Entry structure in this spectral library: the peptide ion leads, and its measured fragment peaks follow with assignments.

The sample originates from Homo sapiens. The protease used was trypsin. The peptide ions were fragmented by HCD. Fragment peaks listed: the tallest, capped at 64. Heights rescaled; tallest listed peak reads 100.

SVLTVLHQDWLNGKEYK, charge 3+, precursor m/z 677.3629
110.071|13 <Imm-H>
114.091|6
129.102|10 <y_1-H2O>
130.065|3
130.086|3 <y_1-NH3>
136.076|2 <Imm-Y>
147.113|5 <y_1>
159.093|6 <Imm-W>
159.113|100 <a_2>
173.128|4 <int TV-CO>
185.164|2
186.124|3 <int GK>
187.108|28 <b_2>
187.140|3
197.128|3 <int LT-H2O>
201.124|3 <int TV>
215.139|5 <int LT>
223.155|2 <int LH-CO>
251.150|6 <int LH>
266.125|4 <int HQ>
283.139|3
296.197|10 <int VLT-H2O>
300.191|2 <b_3>
310.176|12 <y_2>
314.207|3 <int VLT>
350.220|2 <int VLH>
379.210|2 <int LHQ>
381.152|3 <int HQD>
383.229|3 <b_4-H2O>
421.209|5 <y_3-H2O>
429.209|3 <int NGKE>
439.220|4 <y_3>
451.268|2 <int TVLH>
494.237|2 <int LHQD>
536.355|3
564.355|3
592.267|2
593.301|2
624.336|7 <y_5>
680.316|3
692.426|2
694.350|3
700.839|3 <y_11-NH3^2>
709.347|12 <y_11^2>
721.354|2 <y_6-NH3>
738.378|12 <y_6>
765.887|7 <y_12^2>
793.390|2
807.434|5
815.425|4 <y_13^2>
851.465|5 <y_7>
857.439|2 <y_14-NH3^2>
865.948|8 <y_14^2>
913.985|3
914.474|2
922.489|8 <y_15^2>
993.521|6
1037.542|7 <y_8>
1106.605|2
1135.543|2 <y_9-NH3>
1152.568|8 <y_9>
1263.605|6 <y_10-NH3>
1280.627|9 <y_10>
1417.686|6 <y_11>
Probability correct: 99%

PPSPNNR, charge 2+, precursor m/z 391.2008
110.071|7
112.086|2 <Imm-R-NH3>
115.086|1
116.070|1
120.080|2
126.055|6
129.101|3
136.076|2
147.112|1
157.097|21 <int PS-CO>
158.090|2 <y_1-NH3>
166.060|1
167.081|2 <int PS-H2O>
167.118|3 <a_2>
175.119|12 <y_1>
183.113|2
183.149|3
185.092|17 <int PS>
195.113|5 <b_2>
212.103|3 <int PN>
215.138|1
235.120|2
237.134|1
242.119|1 <y_4-NH3^2>
243.135|2
250.632|13 <y_4^2>
262.151|2
272.136|2 <y_2-NH3>
282.145|3 <b_3>
289.162|2 <y_2>
294.147|2 <y_5^2>
318.171|4
326.145|2 <int PNN>
342.674|14 <y_6^2>
366.699|3
373.181|1
382.184|1
386.179|3 <y_3-NH3>
399.209|4
403.204|5 <y_3>
440.223|2
466.201|3
483.231|11 <y_4-NH3>
498.279|4
500.257|55 <y_4>
528.248|1
553.238|1
557.279|1
569.272|2
570.267|4 <y_5-NH3>
587.290|42 <y_5>
597.274|3
624.307|1
635.340|2
650.289|1
654.332|3
666.330|7 <y_6-H2O>
667.319|8 <y_6-NH3>
684.342|100 <y_6>
712.337|1
732.386|4
Probability correct: 99%

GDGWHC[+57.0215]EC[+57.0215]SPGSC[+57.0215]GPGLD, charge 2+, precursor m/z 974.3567
110.071|34 <Imm-H>
127.087|17 <int PG-CO>
133.043|16 <Imm-C(cam)>
136.076|34
155.082|56 <int PG>
172.109|15
173.092|15
212.103|19 <int GPG>
247.129|25 <y_2>
250.712|12
258.109|15
268.166|24 <int PGL>
288.805|12
297.192|45
301.188|64
325.188|27 <int GPGL>
401.201|100 <y_4>
402.142|12 <int C[+57.0215]SPG>
440.210|16 <y_5-H2O>
457.228|12
458.226|47 <y_5>
485.216|20
520.242|11
525.217|23
553.217|44 <b_5>
554.227|15
560.273|24
577.271|19
592.452|12
613.234|23
618.262|24 <y_6>
674.207|20
698.336|18
713.244|35 <b_6>
817.351|16
819.358|19
841.351|14 <y_9-H2O>
842.294|38 <b_7>
859.363|68 <y_9>
947.416|14
980.338|17
998.350|25
1002.317|37 <b_8>
1061.346|27
1067.466|15
1071.359|36 <b_9-H2O>
1089.359|79 <b_9>
1226.513|16
1243.445|20 <b_11>
1268.553|13
1325.554|16
1330.473|16 <b_12>
1382.594|50
1490.480|14 <b_13>
1545.649|19
1547.503|28 <b_14>
1713.355|13
Probability correct: 99%

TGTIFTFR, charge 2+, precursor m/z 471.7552
110.071|10
112.087|2 <Imm-R-NH3>
112.112|3
113.071|5
115.087|2
120.081|21 <Imm-F>
129.102|5
130.086|4
131.081|17 <a_2>
136.076|4
141.066|2 <b_2-H2O>
147.113|5
158.092|8 <y_1-NH3>
159.076|33 <b_2>
159.093|3
169.133|18
175.119|36 <y_1>
183.149|3
187.144|39 <int TI-CO>
190.097|3
197.128|11 <int TI-H2O>
214.118|10
215.102|2
215.139|5 <int TI>
216.099|2
221.129|7 <int FT-CO>
226.155|12
231.113|3 <int FT-H2O>
232.129|4 <a_3>
233.165|5 <int IF-CO>
240.159|6
242.113|18 <b_3-H2O>
249.124|7 <int FT>
254.149|4
259.141|5
260.123|15 <b_3>
260.196|5
261.160|3 <int IF>
266.150|2
283.177|3
284.160|2
305.161|14 <y_2-NH3>
322.187|8 <y_2>
327.203|10
355.202|4
378.183|3
393.250|4
401.289|3
406.209|5 <y_3-NH3>
412.228|5 <y_7-H2O^2>
423.235|25 <y_3>
455.260|5
504.268|6
526.284|3
552.295|9 <y_4-H2O>
553.279|9 <y_4-NH3>
570.303|100 <y_4>
617.357|3
683.386|35 <y_5>
740.421|3
784.434|17 <y_6>
823.447|4 <y_7-H2O>
824.439|3
841.457|11 <y_7>
Probability correct: 99%

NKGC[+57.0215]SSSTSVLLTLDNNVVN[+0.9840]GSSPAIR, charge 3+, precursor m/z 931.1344
110.071|10
120.081|8
129.103|14
136.076|9
138.055|4
169.097|5 <int PA>
175.119|22 <y_1>
187.145|10 <int LT-CO>
197.129|7 <int LT-H2O>
199.181|5
215.139|14 <int LT>
226.120|5 <b_2-NH3>
229.094|7 <int NN>
243.146|4 <b_2>
283.142|4 <b_3-NH3>
296.199|4
305.103|4
310.212|6
437.179|9
439.264|4 <y_4-NH3>
443.256|4
446.184|8 <b_9-H2O^2>
456.297|23 <y_4>
495.723|6 <b_10-H2O^2>
496.216|4 <b_10-NH3^2>
496.979|4
504.200|4
543.326|13 <y_5>
596.286|4
617.814|4 <b_12^2>
630.356|6 <y_6>
634.263|5 <b_6>
659.332|4 <b_13-H2O^2>
668.335|5 <b_13^2>
687.378|61 <y_7>
748.324|5
802.406|65 <y_8>
804.359|5
822.367|5
891.367|15 <b_9-H2O>
901.474|100 <y_9>
909.374|9 <b_9>
911.454|10
943.433|4
981.458|5
990.433|11 <b_10-H2O>
1000.552|17 <y_10>
1008.442|37 <b_10>
1010.468|7
1114.584|16 <y_11>
1121.515|31 <b_11>
1122.536|17
1228.635|16 <y_12>
1229.615|5
1234.583|19
1235.614|10
1317.665|9 <b_13-H2O>
1326.627|8 <y_13-NH3>
1335.677|6 <b_13>
1343.663|24 <y_13>
1445.755|6
1456.761|7 <y_14>
1540.770|7 <y_15-NH3>
1557.794|10 <y_15>
Probability correct: 98%